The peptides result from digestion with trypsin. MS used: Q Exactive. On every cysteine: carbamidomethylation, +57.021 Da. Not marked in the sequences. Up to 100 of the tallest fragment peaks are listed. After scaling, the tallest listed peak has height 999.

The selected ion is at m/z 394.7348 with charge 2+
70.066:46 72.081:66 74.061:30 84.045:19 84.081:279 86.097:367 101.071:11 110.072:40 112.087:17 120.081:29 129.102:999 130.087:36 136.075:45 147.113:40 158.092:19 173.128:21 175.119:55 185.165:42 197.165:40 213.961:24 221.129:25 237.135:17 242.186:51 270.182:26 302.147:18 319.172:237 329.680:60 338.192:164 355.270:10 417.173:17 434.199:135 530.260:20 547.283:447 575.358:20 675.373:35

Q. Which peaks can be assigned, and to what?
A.
m/z 175.119: y_1 +R
m/z 319.172: y_3 +GS
m/z 434.199: y_4 +D
m/z 547.283: y_5 +L
m/z 675.373: y_6 +K
m/z 338.192: y_6(2+)
m/z 242.186: b_2 +IK
m/z 355.270: b_3 +L
m/z 158.092: y_1-17
m/z 302.147: y_3-17
m/z 417.173: y_4-17
m/z 530.260: y_5-17
m/z 329.680: y_6-17(2+)
m/z 84.081: imm K-17
m/z 86.097: imm L/I
m/z 112.087: imm R-17

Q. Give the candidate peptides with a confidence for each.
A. IKLDGSR (0.98)